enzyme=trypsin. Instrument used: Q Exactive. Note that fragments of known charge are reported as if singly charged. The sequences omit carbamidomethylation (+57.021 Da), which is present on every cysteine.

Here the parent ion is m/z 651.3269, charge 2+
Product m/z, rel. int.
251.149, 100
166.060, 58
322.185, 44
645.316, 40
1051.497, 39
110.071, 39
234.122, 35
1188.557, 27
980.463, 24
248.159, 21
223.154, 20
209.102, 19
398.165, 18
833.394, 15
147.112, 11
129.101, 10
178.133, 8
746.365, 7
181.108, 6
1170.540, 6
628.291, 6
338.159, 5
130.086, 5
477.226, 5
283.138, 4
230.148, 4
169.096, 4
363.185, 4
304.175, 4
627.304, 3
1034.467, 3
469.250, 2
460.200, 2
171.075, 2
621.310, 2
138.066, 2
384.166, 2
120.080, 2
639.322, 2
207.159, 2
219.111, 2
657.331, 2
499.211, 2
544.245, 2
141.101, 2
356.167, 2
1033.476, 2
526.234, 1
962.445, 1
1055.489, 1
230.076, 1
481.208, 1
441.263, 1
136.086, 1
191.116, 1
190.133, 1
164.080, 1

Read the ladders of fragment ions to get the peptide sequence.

Precursor at m/z 651.3269 and 2+, hence neutral mass 1300.639 Da.

y ions read from the C-terminal end; the starting point is water plus a proton (19.018):
y1 147.112: +128.094 = K
y2 248.159: +101.047 = T
y3 363.185: +115.026 = D
y4 477.226: +114.041 = N
y6 645.316: +168.090 = a gap consistent with A + P
y7 746.365: +101.049 = T
y8 833.394: +87.029 = S
y9 980.463: +147.069 = F
y10 1051.497: +71.034 = A
y11 1188.557: +137.060 = H
From the end of the y ladder to the whole peptide (MH+): 113.09 = L/I

b-ion ladder, read starting at the N-terminus, from a single proton (1.007):
b2 251.149: +250.142 = a gap consistent with H + L/I
b3 322.185: +71.036 = A
b4 469.250: +147.065 = F
b6 657.331: +188.081 = a gap consistent with G + M, or S + T

Result: LHAFST[168.090]NDTK, incomplete where a mass is shown. L = Leu or Ile.

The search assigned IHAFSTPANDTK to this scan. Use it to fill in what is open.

168.090 = PA (calculated 168.090)
The peptide's calculated mass is 1300.641 Da.

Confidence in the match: firm
Peak assignments:
  147.112 y1+
  248.159 y2+
  363.185 y3+
  477.226 y4+
  645.316 y6+
  746.365 y7+
  833.394 y8+
  980.463 y9+
  1051.497 y10+
  1188.557 y11+
  251.149 b2+
  322.185 b3+
  469.250 b4+
  657.331 b6+
  129.101 y1-H2O+
  130.086 y1-NH3+
  230.148 y2-H2O+
  460.200 y4-NH3+
  627.304 y6-H2O+
  628.291 y6-NH3+
  962.445 y9-H2O+
  1034.467 y10-NH3+
  1170.540 y11-H2O+
  304.175 b3-H2O+
  639.322 b6-H2O+
  223.154 a2+
  141.101 internal-PA-CO
  169.096 internal-PA
  181.108 internal-HA-CO
  191.116 internal-AF-CO
  209.102 internal-HA
  219.111 internal-AF
  230.076 internal-ND
  283.138 internal-PAN
  356.167 internal-HAF
  398.165 internal-PAND
  499.211 internal-PANDT
  110.071 Imm-H
  120.080 Imm-F